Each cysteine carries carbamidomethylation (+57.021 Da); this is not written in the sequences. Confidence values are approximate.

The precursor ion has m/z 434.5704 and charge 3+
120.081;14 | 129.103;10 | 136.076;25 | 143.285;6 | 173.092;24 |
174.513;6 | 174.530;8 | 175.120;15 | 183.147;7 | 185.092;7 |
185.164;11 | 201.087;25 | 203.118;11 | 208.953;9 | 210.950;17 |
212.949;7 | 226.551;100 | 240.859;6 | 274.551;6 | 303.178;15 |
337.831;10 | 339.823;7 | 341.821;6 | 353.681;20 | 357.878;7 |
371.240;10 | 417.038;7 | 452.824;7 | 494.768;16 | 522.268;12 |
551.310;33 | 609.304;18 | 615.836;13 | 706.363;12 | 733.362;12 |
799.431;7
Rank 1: AELVRPFGEQR (prob. 99%)
Molecular formula: C57H92N18O17 | Calculated mass: 1300.6888 Da | Precursor mass error: +0.5 ppm | Measured neutral mass: 1300.689 Da
Ion assignments:
551.31 → y9^2+
201.09 → b2
173.09 → a2
494.77 → y8^2+
175.12 → y1
303.18 → y2
120.08 → imm(F)
615.84 → y10^2+
733.36 → y6

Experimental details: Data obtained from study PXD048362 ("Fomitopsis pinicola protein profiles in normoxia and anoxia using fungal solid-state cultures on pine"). The sample is from Fomitopsis pinicola. Digest: trypsin. The experiment used Orbitrap Exploris 480 as its mass spectrometer.